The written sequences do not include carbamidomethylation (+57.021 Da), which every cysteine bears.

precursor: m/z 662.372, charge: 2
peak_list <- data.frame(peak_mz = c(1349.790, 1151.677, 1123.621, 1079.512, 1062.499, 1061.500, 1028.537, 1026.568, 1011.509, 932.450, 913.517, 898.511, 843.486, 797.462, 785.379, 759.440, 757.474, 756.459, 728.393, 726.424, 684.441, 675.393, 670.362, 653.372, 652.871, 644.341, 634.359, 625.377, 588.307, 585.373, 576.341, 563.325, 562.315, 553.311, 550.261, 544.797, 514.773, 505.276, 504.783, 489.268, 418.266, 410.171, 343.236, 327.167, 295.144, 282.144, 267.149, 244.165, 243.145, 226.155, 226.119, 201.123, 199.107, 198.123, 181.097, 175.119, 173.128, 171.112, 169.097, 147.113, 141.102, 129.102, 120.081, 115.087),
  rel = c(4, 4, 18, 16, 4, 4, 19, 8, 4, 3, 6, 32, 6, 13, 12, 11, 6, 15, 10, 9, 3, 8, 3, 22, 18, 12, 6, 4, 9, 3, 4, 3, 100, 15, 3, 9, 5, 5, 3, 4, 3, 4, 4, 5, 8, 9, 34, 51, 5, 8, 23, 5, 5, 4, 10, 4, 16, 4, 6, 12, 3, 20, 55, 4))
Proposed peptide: SLPQTATSHLLR
Certainty: 0.99
Formula: C57H98N18O18 | Theoretical neutral mass: 1322.7306 Da | Matched intensity: 35% | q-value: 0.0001 | Observed mass: 1322.729 Da
Annotation: 173.128 [a2]; 175.119 [y1]; 201.123 [b2]; 327.167 [internal-PQT]; 504.783 [y9-H2O++]; 505.276 [y9-NH3++]; 553.311 [y10-H2O++]; 562.315 [y10++]; 625.377 [y5]; 653.372 [parent-H2O++]; 726.424 [y6]; 797.462 [y7]; 898.511 [y8]; 1026.568 [y9]; 1123.621 [y10]
Apparently also in the isolation window: FFDNDVNKVPK (2+, m/z 661.84): 147.113 [y1]; 244.165 [y2]; 295.144 [b2]; 343.236 [y3]; 410.171 [b3]; 585.373 [y5]; 684.441 [y6]; 1028.537 [y9]; 1079.512 [b9]

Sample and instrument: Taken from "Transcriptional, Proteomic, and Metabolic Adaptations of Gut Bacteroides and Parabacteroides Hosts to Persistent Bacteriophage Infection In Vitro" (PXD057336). Proteolytic enzyme: trypsin. Mass spectrometer: Orbitrap Exploris 480. Fragmentation method: HCD.